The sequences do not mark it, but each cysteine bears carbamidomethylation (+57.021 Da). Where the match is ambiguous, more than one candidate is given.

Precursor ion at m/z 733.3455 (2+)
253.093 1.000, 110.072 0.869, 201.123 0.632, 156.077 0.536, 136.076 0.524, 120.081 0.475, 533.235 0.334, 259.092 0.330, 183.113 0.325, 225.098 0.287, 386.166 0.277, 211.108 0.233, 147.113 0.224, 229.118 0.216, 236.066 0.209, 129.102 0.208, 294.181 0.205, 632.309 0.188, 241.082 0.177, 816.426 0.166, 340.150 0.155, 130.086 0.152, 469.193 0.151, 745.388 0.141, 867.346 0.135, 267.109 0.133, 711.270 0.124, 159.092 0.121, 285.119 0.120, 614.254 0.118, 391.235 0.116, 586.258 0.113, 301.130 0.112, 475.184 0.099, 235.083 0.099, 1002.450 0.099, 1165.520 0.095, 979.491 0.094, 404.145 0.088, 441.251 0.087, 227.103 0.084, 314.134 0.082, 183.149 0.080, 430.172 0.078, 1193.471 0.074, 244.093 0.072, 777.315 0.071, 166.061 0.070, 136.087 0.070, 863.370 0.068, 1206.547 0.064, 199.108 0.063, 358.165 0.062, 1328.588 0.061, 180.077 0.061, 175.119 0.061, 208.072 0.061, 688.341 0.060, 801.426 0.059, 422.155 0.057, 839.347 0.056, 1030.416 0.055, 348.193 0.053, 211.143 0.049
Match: EVEEYALVFTEH
How sure: 0.99
Modifications: none
Chemical formula: C67H96N14O23
Bond coverage: 10 of 11
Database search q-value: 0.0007
Precursor neutral mass: 1464.676 Da
Peptide ends: one end was not made by the enzyme
Explained peaks:
ion	m/z
H immonium	110.072
F immonium	120.081
Y immonium	136.076
y1	156.077
a2	201.123
b2-H2O	211.108
b2	229.118
int. EE-H2O	241.082
int. EE	259.092
y2-H2O	267.109
y2	285.119
b3-H2O	340.150
int. YAL	348.193
b3	358.165
y3	386.166
int. EEY-H2O	404.145
int. EEY	422.155
b4-H2O	469.193
y4	533.235
y5	632.309
y6	745.388
y7	816.426
y8	979.491

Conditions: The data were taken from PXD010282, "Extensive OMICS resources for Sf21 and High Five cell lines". Organisms in this study: Spodoptera frugiperda and Trichoplusia ni. Protein cleavage by trypsin. Note that fragments of known charge are reported as if singly charged.